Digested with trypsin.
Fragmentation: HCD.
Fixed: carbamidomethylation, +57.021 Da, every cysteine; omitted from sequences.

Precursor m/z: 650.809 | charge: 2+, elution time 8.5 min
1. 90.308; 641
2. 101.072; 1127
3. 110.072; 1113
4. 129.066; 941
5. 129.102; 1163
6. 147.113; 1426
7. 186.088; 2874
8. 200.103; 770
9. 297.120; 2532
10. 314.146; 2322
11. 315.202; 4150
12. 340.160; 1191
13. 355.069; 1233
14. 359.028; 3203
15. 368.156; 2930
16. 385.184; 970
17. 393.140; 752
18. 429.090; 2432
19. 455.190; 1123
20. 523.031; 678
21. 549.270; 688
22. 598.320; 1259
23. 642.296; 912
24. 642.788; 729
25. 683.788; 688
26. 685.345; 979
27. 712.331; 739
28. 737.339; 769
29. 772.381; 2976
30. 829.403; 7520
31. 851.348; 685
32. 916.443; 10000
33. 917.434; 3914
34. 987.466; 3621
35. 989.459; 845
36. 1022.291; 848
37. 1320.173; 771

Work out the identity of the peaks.
101.072 (a2), 129.066 (b2), 129.102 (y1-H2O), 147.113 (y1), 186.088 (int. AN), 200.103 (b3), 297.120 (b4-NH3), 314.146 (b4), 315.202 (y3), 368.156 (b5-NH3), 385.184 (b5), 455.190 (b6-NH3), 598.320 (y6), 642.296 (parent-NH3++), 685.345 (y7), 772.381 (y8), 829.403 (y9), 916.443 (y10), 987.466 (y11)

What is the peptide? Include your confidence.
#1 GAANASGSSPDAPAK (99%)

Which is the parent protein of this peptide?
Triple functional domain protein (TRIO, O75962), residues 2421 to 2435.